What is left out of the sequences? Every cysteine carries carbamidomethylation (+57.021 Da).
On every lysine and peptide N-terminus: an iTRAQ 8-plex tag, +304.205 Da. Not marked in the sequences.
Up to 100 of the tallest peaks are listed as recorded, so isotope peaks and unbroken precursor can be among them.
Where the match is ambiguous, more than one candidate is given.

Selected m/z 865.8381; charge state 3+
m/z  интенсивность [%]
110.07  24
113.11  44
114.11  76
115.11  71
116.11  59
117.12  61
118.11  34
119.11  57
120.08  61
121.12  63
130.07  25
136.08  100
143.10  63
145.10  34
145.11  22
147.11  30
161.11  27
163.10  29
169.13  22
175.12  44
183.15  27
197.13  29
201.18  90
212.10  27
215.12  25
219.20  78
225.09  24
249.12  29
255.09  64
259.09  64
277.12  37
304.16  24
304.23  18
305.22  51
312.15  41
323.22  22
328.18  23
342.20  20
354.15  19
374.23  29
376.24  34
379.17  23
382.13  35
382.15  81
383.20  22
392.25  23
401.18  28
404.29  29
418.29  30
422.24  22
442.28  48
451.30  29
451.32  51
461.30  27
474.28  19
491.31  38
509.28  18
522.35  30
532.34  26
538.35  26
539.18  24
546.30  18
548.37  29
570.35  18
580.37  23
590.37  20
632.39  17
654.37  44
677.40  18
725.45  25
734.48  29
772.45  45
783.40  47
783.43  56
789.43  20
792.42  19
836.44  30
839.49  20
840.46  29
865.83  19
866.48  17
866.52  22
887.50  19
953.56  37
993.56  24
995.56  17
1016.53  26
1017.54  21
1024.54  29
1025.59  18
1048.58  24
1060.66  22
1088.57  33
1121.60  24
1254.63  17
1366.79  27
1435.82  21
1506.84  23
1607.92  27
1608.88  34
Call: ATIMDLVVKEDLILEER
Reliability: 0.90
Molecular formula: C101[13C]14H199N27[15N]2O35S
Calculated monoisotopic mass: 2594.4814 Da
Mass error: +4.2 ppm
Matched intensity: 23%
Cleavages seen: 9 of 16
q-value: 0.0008
Precursor neutral mass: 2594.492 Da
Residues the ladder does not order: A1-I3, M4-D5, L6-V7, V8-K9, L14-E15
Interpreted peaks: [(114.11, "reporter ion"), (115.11, "reporter ion"), (121.12, "reporter ion"), (117.12, "reporter ion"), (116.11, "reporter ion"), (119.11, "reporter ion"), (772.45, "y(6)"), (113.11, "reporter ion"), (175.12, "y(1)"), (118.11, "reporter ion"), (836.44, "b(5)"), (1016.53, "y(8)"), (1048.58, "b(7)"), (304.16, "y(2)"), (1017.54, "y(8) M+1"), (590.37, "b(3)"), (887.50, "y(7)"), (865.83, "precursor+++"), (1025.59, "b(13)++")]

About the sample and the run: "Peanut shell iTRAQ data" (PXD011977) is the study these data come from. The material is from Arachis hypogaea. Sample details: run type: fraction series; material: shell; extract: high-pH reversed-phase peptide fraction; itraq channels: mixed treatment conditions. Cleaved with trypsin. The peptides were measured on TripleTOF 5600.